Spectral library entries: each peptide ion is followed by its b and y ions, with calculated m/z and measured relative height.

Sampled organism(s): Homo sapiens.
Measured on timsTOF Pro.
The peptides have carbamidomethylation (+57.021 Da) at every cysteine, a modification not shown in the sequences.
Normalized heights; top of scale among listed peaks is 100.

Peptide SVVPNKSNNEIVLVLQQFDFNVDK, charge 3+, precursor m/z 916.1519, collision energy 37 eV
262.140 42 y2
475.251 37 y4
535.267 40 b10²⁺
591.809 43 b11²⁺
622.320 29 y5
625.367 39 b6
627.312 43 y10²⁺
641.344 42 b12²⁺
697.886 100 b13²⁺
712.399 36 b7
733.388 21 y12²⁺
737.346 22 y6
747.420 42 b14²⁺
782.922 73 y13²⁺
803.962 45 b15²⁺
867.991 34 b16²⁺
884.415 40 y7
932.020 59 b17²⁺
1012.473 31 y8
1069.527 28 b10
1136.602 35 b20²⁺
1140.532 22 y9
1182.611 22 b11
1182.613 15 y20²⁺
1243.158 27 b22²⁺
1253.616 35 y10
1281.680 27 b12
1352.684 11 y11
1394.764 13 b13
1465.769 32 y12

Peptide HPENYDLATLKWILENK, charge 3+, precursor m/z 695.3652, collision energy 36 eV
435.193 100 b7²⁺
465.774 74 y7²⁺
503.282 29 y4
522.316 57 y8²⁺
608.358 84 y10²⁺
616.366 43 y5
641.268 56 b5
722.414 92 y12²⁺
756.295 96 b6
791.407 88 b13²⁺
802.446 30 y6
803.946 63 y13²⁺
869.379 23 b7
925.488 50 y15²⁺
930.541 34 y7
940.416 44 b8
1041.464 43 b9
1043.625 7 y8
1144.672 60 y9

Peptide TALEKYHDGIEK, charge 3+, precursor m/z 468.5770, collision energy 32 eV
389.239 29 y3
495.256 44 y8²⁺
559.777 68 y9²⁺
561.288 37 y5
564.788 100 b10²⁺
698.347 45 y6
843.436 5 b7
861.410 40 y7
989.505 26 y8

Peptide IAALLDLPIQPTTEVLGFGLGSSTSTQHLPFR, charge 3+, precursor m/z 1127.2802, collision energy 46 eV
369.250 27 b4
419.240 54 y3
482.334 24 b5
532.324 15 y4
597.361 100 b6
669.383 18 y5
710.445 28 b7
846.429 36 y16²⁺
1048.640 51 b10
1166.600 7 y22²⁺
1335.698 46 y25²⁺
1506.296 31 y28²⁺
1562.838 14 y29²⁺

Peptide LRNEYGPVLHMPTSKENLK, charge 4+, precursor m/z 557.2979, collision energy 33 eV
260.197 59 y2
374.240 80 y3
384.235 57 b3
465.246 80 b8²⁺
503.282 48 y4
513.278 40 b4
590.317 75 b10²⁺
592.808 82 y10²⁺
631.377 53 y5
649.350 40 y11²⁺
655.837 91 b11²⁺
676.341 100 b5
698.884 46 y12²⁺
718.409 65 y6
733.363 73 b6
819.457 40 y7
916.510 14 y8
929.484 50 b8
1047.550 56 y9

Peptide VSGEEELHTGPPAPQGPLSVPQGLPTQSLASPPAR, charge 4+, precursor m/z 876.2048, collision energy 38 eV
343.209 25 y3
440.262 28 y4
502.214 60 b5
527.294 35 y5
562.807 100 y11²⁺
598.331 100 y6
711.415 9 y7
744.341 71 b7
760.415 75 y15²⁺
798.447 50 y8
991.995 60 b20²⁺
1039.469 45 b10
1124.606 60 y11
1133.061 50 b23²⁺
1304.612 53 b13

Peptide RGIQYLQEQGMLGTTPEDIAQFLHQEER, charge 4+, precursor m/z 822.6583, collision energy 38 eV
455.272 31 b4
494.764 44 b8²⁺
558.793 34 b9²⁺
561.263 33 y4
579.289 55 y9²⁺
587.304 69 b10²⁺
618.336 27 b5
635.831 14 y10²⁺
652.824 51 b11²⁺
693.344 34 y11²⁺
698.322 43 y5
731.420 100 b6
737.877 35 b13²⁺
757.865 25 y12²⁺
806.392 62 y13²⁺
811.406 22 y6
856.916 29 y14²⁺
859.478 40 b7
907.439 29 y15²⁺
935.950 25 y16²⁺
958.474 17 y7
988.521 25 b8
992.492 33 y17²⁺
1009.486 8 b18²⁺
1058.012 38 y18²⁺
1086.523 30 y19²⁺
1086.533 24 y8
1116.580 4 b9
1157.570 33 y9
1173.601 24 b10
1215.074 27 y21²⁺
1295.652 4 b23²⁺
1304.642 19 b11
1611.776 18 y13

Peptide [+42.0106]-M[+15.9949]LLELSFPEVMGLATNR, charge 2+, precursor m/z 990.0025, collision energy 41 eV
190.053 3 b1
461.247 33 y4
545.264 45 b4
989.501 25 b8
990.504 100 y9
1087.556 50 y10
1118.544 3 b9
1676.868 3 y15

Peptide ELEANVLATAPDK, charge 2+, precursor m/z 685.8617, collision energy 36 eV
359.193 54 y3
430.230 62 y4
531.277 47 y5
557.257 100 b5
602.314 67 y6
715.398 44 y7
928.510 46 y9
941.494 26 b9
999.547 50 y10

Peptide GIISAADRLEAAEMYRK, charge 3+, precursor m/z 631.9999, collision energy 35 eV
449.261 86 b9²⁺
466.277 31 y3
726.360 61 y5
726.867 39 y12²⁺
762.385 40 y13²⁺
797.397 51 y6
805.901 100 y14²⁺
862.443 42 y15²⁺
868.435 42 y7
997.477 19 y8

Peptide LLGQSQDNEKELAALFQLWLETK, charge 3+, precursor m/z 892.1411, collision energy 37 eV
248.160 38 y2
284.197 65 b3
377.203 41 y3
490.287 40 y4
499.287 56 b5
532.792 50 y8²⁺
621.802 30 b11²⁺
627.346 31 b6
676.366 92 y5
678.344 100 b12²⁺
713.862 56 b13²⁺
742.373 29 b7
749.381 64 b14²⁺
789.451 84 y6
805.923 74 b15²⁺
856.416 28 b8
879.457 46 b16²⁺
917.509 55 y7
943.486 29 b17²⁺
985.458 56 b9
1000.028 34 b18²⁺
1064.578 37 y8
1093.068 74 b19²⁺
1113.553 53 b10
1132.084 68 y19²⁺
1177.662 12 y9
1214.131 38 b21²⁺
1224.624 36 y21²⁺
1248.699 25 y10
1319.736 24 y11

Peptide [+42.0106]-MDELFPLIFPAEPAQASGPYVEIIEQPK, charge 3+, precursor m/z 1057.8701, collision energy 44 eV
289.085 61 b2
418.128 64 b3
501.267 45 y4
531.212 100 b4
608.335 53 y10²⁺
636.845 46 y11²⁺
678.280 18 b5
715.880 66 y13²⁺
779.909 55 y14²⁺
856.477 42 y7
863.954 28 y16²⁺
888.417 34 b7
1001.501 37 b8
1012.520 43 y19²⁺
1086.055 31 y20²⁺
1148.570 26 b9
1215.662 44 y10
1247.665 59 y23²⁺
1272.683 15 y11
1321.199 33 y24²⁺
1359.715 23 y12
1430.753 42 y13